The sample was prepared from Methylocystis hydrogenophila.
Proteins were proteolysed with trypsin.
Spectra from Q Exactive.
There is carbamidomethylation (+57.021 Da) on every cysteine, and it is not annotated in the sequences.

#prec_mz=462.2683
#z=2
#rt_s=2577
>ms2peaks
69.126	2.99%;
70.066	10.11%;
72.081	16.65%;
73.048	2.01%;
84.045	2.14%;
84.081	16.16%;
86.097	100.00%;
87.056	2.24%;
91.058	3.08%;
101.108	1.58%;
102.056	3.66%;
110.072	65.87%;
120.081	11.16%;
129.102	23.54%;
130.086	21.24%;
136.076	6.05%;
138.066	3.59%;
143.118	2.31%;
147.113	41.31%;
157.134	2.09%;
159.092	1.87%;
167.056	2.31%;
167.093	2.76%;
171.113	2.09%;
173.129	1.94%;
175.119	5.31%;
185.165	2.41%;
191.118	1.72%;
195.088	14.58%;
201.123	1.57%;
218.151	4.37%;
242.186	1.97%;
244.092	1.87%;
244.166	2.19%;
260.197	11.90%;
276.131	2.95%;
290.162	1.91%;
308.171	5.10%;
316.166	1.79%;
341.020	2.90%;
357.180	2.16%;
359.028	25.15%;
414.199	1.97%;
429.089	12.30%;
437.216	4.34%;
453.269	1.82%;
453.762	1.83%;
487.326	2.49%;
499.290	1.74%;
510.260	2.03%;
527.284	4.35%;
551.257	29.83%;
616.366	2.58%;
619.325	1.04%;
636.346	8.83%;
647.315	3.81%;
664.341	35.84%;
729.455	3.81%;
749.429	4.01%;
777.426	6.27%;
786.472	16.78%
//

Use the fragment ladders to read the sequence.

The precursor appears at m/z 462.2683 with charge 2+; its neutral mass is 922.522 Da.

The y-ion series, read from the C-terminus, with a start of 19.018 (water plus a proton):
y1 147.113: +128.095 = K
y2 260.197: +113.084 = L/I
y4 487.326: +227.129 = a gap that could be A + R, or L/I + N, or Q + V
y5 616.366: +129.040 = E
y6 729.455: +113.089 = L/I
y7 786.472: +57.017 = G
Spacing between the final y ion and MH+: 137.06 = H

The b series goes from the N-terminus, and its starting value is a proton (1.007):
b2 195.088: +194.081 = a gap that could be G + H
b3 308.171: +113.083 = L/I
b4 437.216: +129.045 = E
b5 551.257: +114.041 = N
b6 664.341: +113.084 = L/I
b7 777.426: +113.085 = L/I
From the last b ion to the whole peptide (MH+, less water): 128.09 = K

We match the spectrum to HGIENLLK, calculated mass 922.524 Da. The masses do not tell L from I, so that choice is not read from the ladders.

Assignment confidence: firm, 99%
Fragment assignments: E-H2O immonium = 84.045; K-NH3 immonium = 84.081; L/I immonium = 86.097; N immonium = 87.056; K immonium = 101.108; E immonium = 102.056; H immonium = 110.072; y1-H2O+ = 129.102; y1-NH3+ = 130.086; int. GI-CO = 143.118; y1+ = 147.113; a2+ = 167.093; int. GI = 171.113; b2+ = 195.088; y2-H2O+ = 242.186; int. EN = 244.092; y4++ = 244.166; y2+ = 260.197; b5++ = 276.131; b3-H2O+ = 290.162; b3+ = 308.171; int. GIEN = 414.199; b4+ = 437.216; precursor-H2O++ = 453.269; y4+ = 487.326; b5+ = 551.257; y5+ = 616.366; a6+ = 636.346; b6-NH3+ = 647.315; b6+ = 664.341; y6+ = 729.455; a7+ = 749.429; b7+ = 777.426; y7+ = 786.472